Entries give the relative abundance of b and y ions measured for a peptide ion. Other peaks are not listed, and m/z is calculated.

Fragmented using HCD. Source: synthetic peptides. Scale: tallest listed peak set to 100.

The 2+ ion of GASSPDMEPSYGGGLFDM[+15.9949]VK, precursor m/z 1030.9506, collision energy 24
[129.066 2] <b2>
[147.113 2] <y1>
[216.098 2] <b3>
[246.181 2] <y2>
[303.130 3] <b4>
[393.217 3] <y3>
[508.244 4] <y4>
[515.210 3] <b6>
[643.808 2] <y12++>
[646.250 6] <b7>
[655.312 4] <y5>
[775.293 28] <b8>
[825.417 2] <y7>
[879.889 54] <y16++>
[882.439 4] <y8>
[923.405 11] <y17++>
[939.460 17] <y9>
[959.378 1] <b10>
[966.921 6] <y18++>
[1102.524 5] <y10>
[1122.441 5] <b11>
[1179.462 2] <b12>
[1189.556 4] <y11>
[1236.484 1] <b13>
[1286.609 100] <y12>
[1406.589 1] <b15>
[1415.651 14] <y13>
[1546.692 4] <y14>
[1661.719 2] <y15>
[1758.771 9] <y16>

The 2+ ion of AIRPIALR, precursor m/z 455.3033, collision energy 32
[175.119 76] <y1>
[185.128 18] <b2>
[341.230 29] <b3>
[363.243 6] <y6++>
[551.366 12] <b5>
[569.377 100] <y5>
[622.404 47] <b6>
[735.488 29] <b7>

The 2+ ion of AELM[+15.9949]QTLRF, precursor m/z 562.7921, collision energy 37
[166.086 12] <y1>
[201.087 83] <b2>
[314.171 20] <b3>
[322.187 23] <y2>
[406.210 5] <y6++>
[435.271 23] <y3>
[461.206 2] <b4>
[462.752 2] <y7++>
[536.319 50] <y4>
[664.378 100] <y5>
[811.413 35] <y6>
[924.497 16] <y7>

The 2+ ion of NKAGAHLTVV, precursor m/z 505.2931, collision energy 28
[118.086 13] <y1>
[217.155 35] <y2>
[243.145 24] <b2>
[290.154 20] <b6++>
[314.182 18] <b3>
[318.202 4] <y3>
[346.696 19] <b7++>
[397.219 100] <b8++>
[442.241 5] <b5>
[446.754 54] <b9++>
[448.272 8] <y9++>
[568.345 8] <y5>
[579.300 31] <b6>
[692.384 31] <b7>
[696.404 22] <y7>
[767.441 66] <y8>
[793.432 31] <b8>
[892.500 9] <b9>

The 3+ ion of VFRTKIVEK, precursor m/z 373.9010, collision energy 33
[147.113 100] <y1>
[276.155 18] <y2>
[373.240 9] <b6++>
[375.224 16] <y3>
[437.279 4] <y7++>
[488.308 6] <y4>
[510.814 27] <y8++>
[745.472 18] <b6>